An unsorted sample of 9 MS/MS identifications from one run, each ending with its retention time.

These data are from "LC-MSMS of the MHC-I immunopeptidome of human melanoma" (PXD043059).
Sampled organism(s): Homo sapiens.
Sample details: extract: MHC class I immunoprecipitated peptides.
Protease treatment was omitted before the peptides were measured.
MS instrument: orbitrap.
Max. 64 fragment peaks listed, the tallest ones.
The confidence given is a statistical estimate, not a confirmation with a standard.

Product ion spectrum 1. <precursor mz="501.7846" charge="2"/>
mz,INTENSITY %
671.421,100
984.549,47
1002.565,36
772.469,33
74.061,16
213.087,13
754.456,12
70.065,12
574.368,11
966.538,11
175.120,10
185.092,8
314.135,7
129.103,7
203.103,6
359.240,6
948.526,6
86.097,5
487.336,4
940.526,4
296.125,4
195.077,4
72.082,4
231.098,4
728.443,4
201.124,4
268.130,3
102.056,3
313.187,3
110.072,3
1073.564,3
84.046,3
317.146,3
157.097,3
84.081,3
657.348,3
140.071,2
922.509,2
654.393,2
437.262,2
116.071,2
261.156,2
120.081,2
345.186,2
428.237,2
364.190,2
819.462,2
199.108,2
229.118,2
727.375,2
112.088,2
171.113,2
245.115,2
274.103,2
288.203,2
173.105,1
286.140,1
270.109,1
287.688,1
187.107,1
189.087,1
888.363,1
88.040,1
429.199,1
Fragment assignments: y1 at 175.12; y2 at 288.20; y3 at 359.24; y4 at 487.34; y5 at 574.37; y5(2+) at 287.69; y6 at 671.42; y7 at 772.47; y8(2+) at 437.26; b2 at 231.10; b4 at 429.20; y6-NH3 at 654.39; y7-H2O at 754.46; b2-H2O at 213.09; b3-H2O at 314.14; a1 at 102.06; a2 at 203.10; prec at 1002.57; internal-PS-CO at 157.10; internal-TP-CO at 171.11; internal-PS at 185.09; internal-TP at 199.11; internal-TPS-H2O at 268.13; internal-TPS at 286.14; internal-PSK at 313.19; Imm-P at 70.07; Imm-T at 74.06; Imm-E-H2O at 84.05; Imm-K-NH3 at 84.08; Imm-L/I at 86.10; Imm-R-NH3 at 112.09
Top hit: ETTPSKALR
Match probability: 99%
Eluted at 21.3 min

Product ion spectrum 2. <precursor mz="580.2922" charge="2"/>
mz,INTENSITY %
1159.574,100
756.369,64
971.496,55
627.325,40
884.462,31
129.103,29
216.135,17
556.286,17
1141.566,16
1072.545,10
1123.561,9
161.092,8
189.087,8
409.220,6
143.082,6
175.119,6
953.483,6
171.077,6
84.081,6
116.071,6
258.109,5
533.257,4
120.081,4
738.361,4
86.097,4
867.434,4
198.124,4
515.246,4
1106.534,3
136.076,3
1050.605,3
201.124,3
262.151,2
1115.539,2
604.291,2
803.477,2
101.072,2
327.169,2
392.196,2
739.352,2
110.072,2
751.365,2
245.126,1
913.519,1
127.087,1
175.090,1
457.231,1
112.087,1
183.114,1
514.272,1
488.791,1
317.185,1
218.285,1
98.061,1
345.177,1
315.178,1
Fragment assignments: y1 at 175.12; y2 at 262.15; y3 at 409.22; y4 at 556.29; y5 at 627.33; y6 at 756.37; y7 at 884.46; y8 at 971.50; y9 at 1072.55; b2 at 189.09; b5 at 533.26; b6 at 604.29; b7 at 751.37; y2-NH3 at 245.13; y3-NH3 at 392.20; y6-H2O at 738.36; y7-NH3 at 867.43; y8-H2O at 953.48; b2-H2O at 171.08; b3-H2O at 258.11; b5-H2O at 515.25; a2 at 161.09; prec at 1159.57; internal-SK-H2O at 198.12; internal-SK at 216.14; internal-TSK at 317.19; internal-SKE-H2O at 327.17; internal-SKE at 345.18; Imm-K-NH3 at 84.08; Imm-R-NH3 at 112.09; Imm-F at 120.08
Top hit: STSKEAFFSR
Match probability: 99%
Eluted at 39.2 min

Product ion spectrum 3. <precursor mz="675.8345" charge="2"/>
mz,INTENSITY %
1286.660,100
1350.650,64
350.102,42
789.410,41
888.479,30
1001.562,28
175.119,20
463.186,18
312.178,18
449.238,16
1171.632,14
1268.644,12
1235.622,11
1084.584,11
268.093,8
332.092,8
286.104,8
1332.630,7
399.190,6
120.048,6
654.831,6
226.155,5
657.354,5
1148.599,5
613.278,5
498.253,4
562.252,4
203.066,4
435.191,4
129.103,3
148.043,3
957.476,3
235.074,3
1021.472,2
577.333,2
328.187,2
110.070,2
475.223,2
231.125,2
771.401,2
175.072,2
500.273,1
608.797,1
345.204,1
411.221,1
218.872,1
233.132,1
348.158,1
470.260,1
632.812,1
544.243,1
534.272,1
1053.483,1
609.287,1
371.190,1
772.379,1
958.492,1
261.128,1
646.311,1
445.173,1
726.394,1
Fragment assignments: y1 at 175.12; y2 at 312.18; y3 at 449.24; y4 at 577.33; y6 at 789.41; y7 at 888.48; y8 at 1001.56; y9 at 1148.60; y10 at 1235.62; b2 at 203.07; b3 at 350.10; b4 at 463.19; b5 at 562.25; y5-NH3 at 657.35; y6-H2O at 771.40; y6-NH3 at 772.38; y10-CH4SO at 1171.63; b3-CH4SO at 286.10; b3-H2O at 332.09; b4-CH4SO at 399.19; b4-H2O at 445.17; b5-CH4SO at 498.25; b5-H2O at 544.24; b6-CH4SO at 613.28; b9-H2O at 1021.47; a2 at 175.07; a4 at 435.19; prec at 1350.65; internal-PK at 226.16; internal-M[+15.9949]L-CO at 233.13; internal-SM[+15.9949] at 235.07; internal-M[+15.9949]L at 261.13; internal-LVD at 328.19; internal-SM[+15.9949]L at 348.16; internal-M[+15.9949]LVD at 475.22; internal-PKHH at 500.27; Imm-H at 110.07
Top hit: DSM[+15.9949]LVDPKHHR
Match probability: 99%
Eluted at 20.0 min

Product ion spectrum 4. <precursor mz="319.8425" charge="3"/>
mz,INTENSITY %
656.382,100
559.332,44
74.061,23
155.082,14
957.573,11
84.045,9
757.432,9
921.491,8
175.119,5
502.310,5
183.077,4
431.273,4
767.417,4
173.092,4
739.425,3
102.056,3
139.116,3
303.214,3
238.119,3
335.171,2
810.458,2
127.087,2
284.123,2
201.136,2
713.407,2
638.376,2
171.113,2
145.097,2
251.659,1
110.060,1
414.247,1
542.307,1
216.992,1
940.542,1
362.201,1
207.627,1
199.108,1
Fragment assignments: y1 at 175.12; y2 at 303.21; y3 at 431.27; y4 at 502.31; y4(2+) at 251.66; y5 at 559.33; y6 at 656.38; y7 at 757.43; y3-NH3 at 414.25; y3-NH3(2+) at 207.63; y5-NH3 at 542.31; y7-H2O at 739.43; y8-H2O at 810.46; b2-H2O at 183.08; b3-H2O at 284.12; a1 at 102.06; a2 at 173.09; internal-PG-CO at 127.09; internal-PG at 155.08; internal-TP-CO at 171.11; internal-TP at 199.11; Imm-T at 74.06; Imm-E-H2O at 84.05
Top hit: EATPGAQKR
Match probability: 99%
Eluted at 11.8 min

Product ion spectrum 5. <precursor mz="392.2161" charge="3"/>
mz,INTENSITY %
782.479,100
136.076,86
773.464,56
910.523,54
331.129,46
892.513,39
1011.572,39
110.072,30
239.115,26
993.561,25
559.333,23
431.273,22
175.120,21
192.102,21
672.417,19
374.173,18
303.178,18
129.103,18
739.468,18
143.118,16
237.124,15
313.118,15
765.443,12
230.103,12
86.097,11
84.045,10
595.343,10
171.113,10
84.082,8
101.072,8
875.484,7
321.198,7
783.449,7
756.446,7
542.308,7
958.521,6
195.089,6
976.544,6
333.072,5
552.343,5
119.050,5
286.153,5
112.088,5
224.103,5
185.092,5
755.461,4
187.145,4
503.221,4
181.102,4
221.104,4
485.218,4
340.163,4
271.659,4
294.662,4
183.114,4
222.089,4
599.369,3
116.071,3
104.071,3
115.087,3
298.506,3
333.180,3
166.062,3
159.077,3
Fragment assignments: y1 at 175.12; y2 at 303.18; y3 at 431.27; y4 at 559.33; y5 at 672.42; y6 at 773.46; y7 at 910.52; y8 at 1011.57; b4 at 503.22; y2-NH3 at 286.15; y4-NH3 at 542.31; y4-NH3(2+) at 271.66; y7-H2O at 892.51; y8-H2O at 993.56; b4-H2O at 485.22; a2 at 237.12; internal-TH-H2O at 221.10; internal-TH at 239.12; internal-THT at 340.16; Imm-Q-NH3 at 84.05; Imm-K-NH3 at 84.08; Imm-L/I at 86.10; Imm-Q at 101.07; Imm-H at 110.07; Imm-R-NH3 at 112.09; Imm-Y at 136.08
Top hit: YTHTIQKQR
Match probability: 99%
Eluted at 14.0 min

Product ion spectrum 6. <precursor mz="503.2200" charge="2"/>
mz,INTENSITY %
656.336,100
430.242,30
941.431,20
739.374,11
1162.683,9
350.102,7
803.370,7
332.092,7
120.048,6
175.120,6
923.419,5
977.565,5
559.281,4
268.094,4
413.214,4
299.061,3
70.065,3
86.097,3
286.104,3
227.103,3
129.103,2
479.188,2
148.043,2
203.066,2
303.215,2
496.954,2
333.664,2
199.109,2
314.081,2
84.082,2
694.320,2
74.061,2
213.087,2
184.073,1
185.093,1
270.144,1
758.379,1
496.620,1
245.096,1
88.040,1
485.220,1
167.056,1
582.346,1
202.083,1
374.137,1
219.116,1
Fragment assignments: y1 at 175.12; y4 at 430.24; y5 at 559.28; y6 at 656.34; y7 at 803.37; b2 at 203.07; b3 at 350.10; y4-NH3 at 413.21; y7-CH4SO at 739.37; b3-CH4SO at 286.10; b3-H2O at 332.09; a1 at 88.04; internal-PE-CO at 199.11; internal-PE at 227.10; internal-M[+15.9949]P at 245.10; internal-M[+15.9949]PE at 374.14; Imm-P at 70.07
Top hit: DSM[+15.9949]PEPASR
Match probability: 99%
Eluted at 18.1 min

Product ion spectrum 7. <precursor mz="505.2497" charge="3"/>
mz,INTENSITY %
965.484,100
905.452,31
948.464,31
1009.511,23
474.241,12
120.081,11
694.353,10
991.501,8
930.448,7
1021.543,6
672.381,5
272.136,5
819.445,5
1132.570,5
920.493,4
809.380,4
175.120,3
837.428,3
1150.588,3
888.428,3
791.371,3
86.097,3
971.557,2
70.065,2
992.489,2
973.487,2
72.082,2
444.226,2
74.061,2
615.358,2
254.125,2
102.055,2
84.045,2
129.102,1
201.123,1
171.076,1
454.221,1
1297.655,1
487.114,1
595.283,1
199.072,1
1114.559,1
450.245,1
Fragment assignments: y1 at 175.12; y5 at 615.36; y6 at 672.38; y7 at 819.45; y8 at 920.49; y9 at 1021.54; y10 at 1150.59; y11 at 1297.66; y10-H2O at 1132.57; b2-H2O at 199.07; a1 at 102.06; Imm-P at 70.07; Imm-T at 74.06; Imm-E-H2O at 84.05; Imm-F at 120.08
Top hit: ESFETTFGPKSQR
Match probability: 99%
Eluted at 47.3 min

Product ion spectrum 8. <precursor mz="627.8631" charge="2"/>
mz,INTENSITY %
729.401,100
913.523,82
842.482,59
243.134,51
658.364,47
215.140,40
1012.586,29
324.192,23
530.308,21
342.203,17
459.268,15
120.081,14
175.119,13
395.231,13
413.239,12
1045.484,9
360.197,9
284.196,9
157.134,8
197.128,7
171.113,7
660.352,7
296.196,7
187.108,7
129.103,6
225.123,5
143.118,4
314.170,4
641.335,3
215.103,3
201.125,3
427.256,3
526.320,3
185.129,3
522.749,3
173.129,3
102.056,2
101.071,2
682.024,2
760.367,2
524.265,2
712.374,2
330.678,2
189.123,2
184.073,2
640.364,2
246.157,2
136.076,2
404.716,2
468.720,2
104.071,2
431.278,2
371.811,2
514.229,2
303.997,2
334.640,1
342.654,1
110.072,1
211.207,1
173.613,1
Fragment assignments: y1 at 175.12; y2 at 246.16; y3 at 360.20; y4 at 459.27; y5 at 530.31; y6 at 658.36; y7 at 729.40; y8 at 842.48; y9 at 913.52; y10 at 1012.59; b2 at 243.13; b3 at 342.20; b4 at 413.24; b5 at 526.32; y6-NH3 at 641.34; y7-NH3 at 712.37; b2-H2O at 225.12; b3-H2O at 324.19; b4-H2O at 395.23; a1 at 102.06; a2 at 215.14; internal-VA-CO at 143.12; internal-AL-CO at 157.13; internal-VA at 171.11; internal-AL at 185.13; internal-LVA at 284.20; Imm-Q at 101.07
Top hit: ELVALAQAVNAR
Match probability: 99%
Eluted at 68.1 min

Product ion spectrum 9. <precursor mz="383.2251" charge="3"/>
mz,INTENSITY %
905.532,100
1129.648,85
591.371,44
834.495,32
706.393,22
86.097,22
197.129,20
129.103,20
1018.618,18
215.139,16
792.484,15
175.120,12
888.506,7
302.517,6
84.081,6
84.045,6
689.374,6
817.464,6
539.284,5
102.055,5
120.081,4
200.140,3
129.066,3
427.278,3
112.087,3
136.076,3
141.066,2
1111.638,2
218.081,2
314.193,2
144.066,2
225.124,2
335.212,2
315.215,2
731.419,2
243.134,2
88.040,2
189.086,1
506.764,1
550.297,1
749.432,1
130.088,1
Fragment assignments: y1 at 175.12; y4 at 591.37; y5 at 706.39; y6 at 834.50; y7 at 905.53; y7(3+) at 302.52; y8 at 1018.62; b2 at 243.13; y2-NH3 at 314.19; y3-NH3 at 427.28; y5-NH3 at 689.37; y6-NH3 at 817.46; y7-NH3 at 888.51; b2-H2O at 225.12; b5-H2O at 539.28; a1 at 102.06; a2 at 215.14; internal-AK at 200.14; Imm-E-H2O at 84.05; Imm-K-NH3 at 84.08; Imm-L/I at 86.10; Imm-D at 88.04; Imm-R-NH3 at 112.09; Imm-F at 120.08
Top hit: ELAKDFIRR
Match probability: 99%
Eluted at 40.5 min